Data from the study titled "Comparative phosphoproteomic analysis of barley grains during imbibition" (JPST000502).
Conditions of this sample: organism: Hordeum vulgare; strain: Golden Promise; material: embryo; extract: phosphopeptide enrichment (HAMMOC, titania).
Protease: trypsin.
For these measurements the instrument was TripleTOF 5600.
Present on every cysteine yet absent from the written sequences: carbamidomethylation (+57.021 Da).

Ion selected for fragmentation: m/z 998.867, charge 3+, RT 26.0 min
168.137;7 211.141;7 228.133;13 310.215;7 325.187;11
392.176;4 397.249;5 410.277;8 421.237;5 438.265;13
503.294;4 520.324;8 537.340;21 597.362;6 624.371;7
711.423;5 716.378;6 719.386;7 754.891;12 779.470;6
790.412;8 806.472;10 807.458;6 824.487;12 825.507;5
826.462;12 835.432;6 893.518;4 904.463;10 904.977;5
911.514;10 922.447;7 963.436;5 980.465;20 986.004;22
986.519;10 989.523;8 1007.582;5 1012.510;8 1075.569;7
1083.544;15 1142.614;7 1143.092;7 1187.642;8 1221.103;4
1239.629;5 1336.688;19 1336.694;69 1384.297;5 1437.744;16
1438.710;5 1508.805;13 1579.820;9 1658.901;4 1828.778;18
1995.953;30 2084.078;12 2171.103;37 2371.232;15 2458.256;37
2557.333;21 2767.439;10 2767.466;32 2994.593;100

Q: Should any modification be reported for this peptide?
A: No reportable modification.

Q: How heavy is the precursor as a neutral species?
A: Using (m/z − 1.00728) × 3, the mass is 2993.579 Da.

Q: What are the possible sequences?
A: LNPLVSSLSLYDIAATPGVAADVSHINTR
Probability: 99%

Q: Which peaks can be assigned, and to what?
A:
228.13  b(2)
325.19  b(3)
410.28  a(4)
421.24  b(4)-NH3
438.27  b(4)
503.29  y(4)
537.34  b(5)
597.36  int. PLVSSL
624.37  b(6)
719.39  y(14)^2
754.89  y(15)^2
790.41  y(16)^2
806.47  b(8)-H2O
807.46  b(8)-NH3
824.49  b(8)
826.46  y(7)
893.52  b(9)-H2O
904.46  y(18)^2
911.51  b(9)
986.00  y(19)^2
1007.58  b(10)-NH3
1012.51  y(9)
1083.54  y(10)
1142.61  y(22)^2
1221.10  y(24)-NH3^2
1239.63  y(12)
1336.69  y(13)
1437.74  y(14)
1508.81  y(15)
1579.82  y(16)
1658.90  b(16)
2084.08  y(20)
2171.10  y(21)
2371.23  y(23)
2458.26  y(24)
2557.33  y(25)
2767.47  y(27)
2994.59  parent